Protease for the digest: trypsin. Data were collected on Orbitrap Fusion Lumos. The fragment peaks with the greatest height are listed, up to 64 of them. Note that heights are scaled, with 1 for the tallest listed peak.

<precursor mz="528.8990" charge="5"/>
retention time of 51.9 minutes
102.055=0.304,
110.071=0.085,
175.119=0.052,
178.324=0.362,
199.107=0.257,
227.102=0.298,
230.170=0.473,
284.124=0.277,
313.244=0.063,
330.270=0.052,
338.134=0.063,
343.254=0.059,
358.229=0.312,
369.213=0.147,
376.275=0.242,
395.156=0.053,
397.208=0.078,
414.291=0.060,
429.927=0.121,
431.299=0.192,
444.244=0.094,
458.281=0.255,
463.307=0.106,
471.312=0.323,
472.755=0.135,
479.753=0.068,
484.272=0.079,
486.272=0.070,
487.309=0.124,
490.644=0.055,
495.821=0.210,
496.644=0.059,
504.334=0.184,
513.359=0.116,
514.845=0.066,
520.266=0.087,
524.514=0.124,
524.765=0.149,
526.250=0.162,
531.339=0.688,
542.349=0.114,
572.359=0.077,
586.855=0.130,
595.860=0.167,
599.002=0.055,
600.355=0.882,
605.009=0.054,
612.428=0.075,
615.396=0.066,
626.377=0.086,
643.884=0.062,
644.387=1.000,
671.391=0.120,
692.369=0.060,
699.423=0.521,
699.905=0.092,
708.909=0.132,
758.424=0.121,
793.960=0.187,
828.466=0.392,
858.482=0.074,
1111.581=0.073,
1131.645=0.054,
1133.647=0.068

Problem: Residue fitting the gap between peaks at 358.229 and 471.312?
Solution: The gap amounts to 113.083; the matching residue is leucine or isoleucine (L/I) at residue mass 113.084.

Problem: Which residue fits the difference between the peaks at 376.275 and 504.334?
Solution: For a gap of 128.059, the match is glutamine (Q), with residue mass 128.059.

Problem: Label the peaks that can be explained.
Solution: y1 at 376.275 | y2 at 504.334 | y3^2 at 431.299 | y4^2 at 495.821 | y5^2 at 531.339 | y6^2 at 595.860 | y7^2 at 644.387 | y7^3 at 429.927 | y8^2 at 708.909 | y10^2 at 793.960 | y11^2 at 858.482 | y12^3 at 605.009 | b1 at 358.229 | b2 at 471.312 | b3 at 600.355 | b4 at 699.423 | b5 at 828.466 | b8 at 1111.581 | y2-NH3 at 487.309 | y6-H2O^2 at 586.855 | y8-H2O^2 at 699.905 | a3 at 572.359 | internal EP-CO at 199.107 | internal EP at 227.102 | internal PEG at 284.124 | internal PEGL at 397.208 | internal PEGLE at 526.250 | immonium E at 102.055 | whole tag at 230.170

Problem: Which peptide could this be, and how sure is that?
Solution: (+229.16)-QLEVEPEGLEPEAEK(+229.16)QK(+229.16) 99%

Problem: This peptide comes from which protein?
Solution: Lon protease homolog, mitochondrial (Lonp1, Q8CGK3), residues 207 to 223.

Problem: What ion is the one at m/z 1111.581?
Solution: m/z 1111.581 corresponds to b8, i.e. the first 8 residues (QLEVEPEG), charge 1+.

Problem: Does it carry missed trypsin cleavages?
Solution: 1 missed: after K15.